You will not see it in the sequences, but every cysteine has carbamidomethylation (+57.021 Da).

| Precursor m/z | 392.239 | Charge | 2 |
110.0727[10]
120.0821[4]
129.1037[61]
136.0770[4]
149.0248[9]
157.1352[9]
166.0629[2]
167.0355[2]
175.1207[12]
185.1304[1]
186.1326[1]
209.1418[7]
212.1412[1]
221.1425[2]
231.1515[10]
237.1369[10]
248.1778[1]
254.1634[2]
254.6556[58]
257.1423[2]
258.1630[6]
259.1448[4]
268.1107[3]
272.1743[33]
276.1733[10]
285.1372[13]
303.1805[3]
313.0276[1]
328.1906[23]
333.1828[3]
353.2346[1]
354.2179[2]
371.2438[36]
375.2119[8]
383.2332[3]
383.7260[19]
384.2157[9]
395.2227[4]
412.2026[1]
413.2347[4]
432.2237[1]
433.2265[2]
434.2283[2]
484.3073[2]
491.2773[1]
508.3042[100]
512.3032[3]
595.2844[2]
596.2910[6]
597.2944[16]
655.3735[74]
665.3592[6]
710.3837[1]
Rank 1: KFHVPR
Est. probability: 99%
PTMs: none
Chemical formula: C37H58N12O7
Matched intensity: 73%
Cleavages seen: 5 of 5
Species: Homo sapiens
Observed mass: 782.463 Da
Fragment ions:
175.1207	y1
272.1743	y2
371.2438	y3
508.3042	y4
254.6556	y4++
655.3735	y5
328.1906	y5++
276.1733	b2
413.2347	b3
512.3032	b4
254.1634	y2-H2O
353.2346	y3-H2O
354.2179	y3-NH3
491.2773	y4-NH3
258.1630	b2-H2O
259.1448	b2-NH3
395.2227	b3-H2O
248.1778	a2
484.3073	a4
383.2332	prec-H2O++
383.7260	prec-NH3++
209.1418	internal-HV-CO
237.1369	internal-HV
257.1423	internal-FH-CO
285.1372	internal-FH
110.0727	immonium H
120.0821	immonium F

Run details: The biological material was derived from Homo sapiens. Enzyme used for proteolysis: trypsin. Fragmentation mode: HCD.